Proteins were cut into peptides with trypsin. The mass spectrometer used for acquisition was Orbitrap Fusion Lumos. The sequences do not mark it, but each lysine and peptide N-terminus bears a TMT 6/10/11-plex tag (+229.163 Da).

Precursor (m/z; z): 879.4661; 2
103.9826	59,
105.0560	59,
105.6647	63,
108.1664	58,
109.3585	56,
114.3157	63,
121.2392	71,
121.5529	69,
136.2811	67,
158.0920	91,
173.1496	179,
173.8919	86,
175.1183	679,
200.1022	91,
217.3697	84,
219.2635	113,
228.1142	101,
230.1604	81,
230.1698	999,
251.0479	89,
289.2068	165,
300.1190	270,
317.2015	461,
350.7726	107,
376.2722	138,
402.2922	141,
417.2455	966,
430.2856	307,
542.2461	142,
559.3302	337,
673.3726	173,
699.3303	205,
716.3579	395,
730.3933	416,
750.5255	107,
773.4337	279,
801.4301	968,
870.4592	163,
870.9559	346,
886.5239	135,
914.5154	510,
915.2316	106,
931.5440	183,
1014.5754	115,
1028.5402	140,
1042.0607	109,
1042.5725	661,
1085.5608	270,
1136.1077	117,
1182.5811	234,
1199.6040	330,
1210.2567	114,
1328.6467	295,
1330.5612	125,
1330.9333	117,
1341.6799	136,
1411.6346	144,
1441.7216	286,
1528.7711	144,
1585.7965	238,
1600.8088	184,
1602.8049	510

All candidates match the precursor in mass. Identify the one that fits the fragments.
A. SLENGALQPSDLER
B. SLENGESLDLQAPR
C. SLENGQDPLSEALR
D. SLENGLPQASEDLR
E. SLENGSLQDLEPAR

Answer: A
Ion matches (b and y): 17 for A, 11 for B, 11 for C, 11 for D and 11 for E.

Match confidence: near certain
Assignments: y1-NH3+ 158.0920, y1+ 175.1183, cleaved tag 230.1698, a1+ 289.2068, int(PSD) 300.1190, b1+ 317.2015, a2+ 402.2922, y3+ 417.2455, b2+ 430.2856, int(PSDLE) 542.2461, b3+ 559.3302, b4+ 673.3726, y6-NH3+ 699.3303, y6+ 716.3579, b5+ 730.3933, a6+ 773.4337, b6+ 801.4301, parent-H2O++ 870.4592, parent-NH3++ 870.9559, a7+ 886.5239, b7+ 914.5154, a8+ 1014.5754, y9+ 1028.5402, b8+ 1042.5725, y10+ 1085.5608, y11-NH3+ 1182.5811, y11+ 1199.6040, y12+ 1328.6467, b11+ 1341.6799, y13+ 1441.7216